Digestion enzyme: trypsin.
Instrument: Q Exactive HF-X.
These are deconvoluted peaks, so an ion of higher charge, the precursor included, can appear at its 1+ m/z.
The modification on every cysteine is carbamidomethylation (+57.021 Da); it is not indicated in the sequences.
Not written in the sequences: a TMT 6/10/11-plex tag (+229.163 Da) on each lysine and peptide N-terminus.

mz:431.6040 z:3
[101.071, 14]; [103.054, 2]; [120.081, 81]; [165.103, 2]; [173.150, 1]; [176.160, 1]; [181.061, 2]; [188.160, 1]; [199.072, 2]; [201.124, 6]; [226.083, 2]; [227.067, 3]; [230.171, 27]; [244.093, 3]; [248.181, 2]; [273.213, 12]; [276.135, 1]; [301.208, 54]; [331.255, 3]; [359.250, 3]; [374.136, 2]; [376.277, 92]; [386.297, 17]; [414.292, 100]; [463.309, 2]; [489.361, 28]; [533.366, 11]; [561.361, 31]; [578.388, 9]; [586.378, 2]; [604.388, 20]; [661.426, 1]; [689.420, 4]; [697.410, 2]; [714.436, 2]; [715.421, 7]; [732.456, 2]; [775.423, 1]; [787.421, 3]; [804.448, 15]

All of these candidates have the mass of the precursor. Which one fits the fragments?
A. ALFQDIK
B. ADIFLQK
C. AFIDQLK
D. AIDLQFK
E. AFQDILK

ALFQDIK, choice A.

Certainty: near certain
Annotated peaks: 101.071 immonium Q; 120.081 immonium F; 230.171 intact tag; 244.093 QD internal; 273.213 a1; 276.135 FQ internal; 301.208 b1; 359.250 y1-NH3; 376.277 y1; 386.297 a2; 414.292 b2; 489.361 y2; 533.366 a3; 561.361 b3; 586.378 y3-H2O; 604.388 y3; 661.426 a4; 689.420 b4; 714.436 y4-H2O; 715.421 y4-NH3; 787.421 b5-NH3; 804.448 b5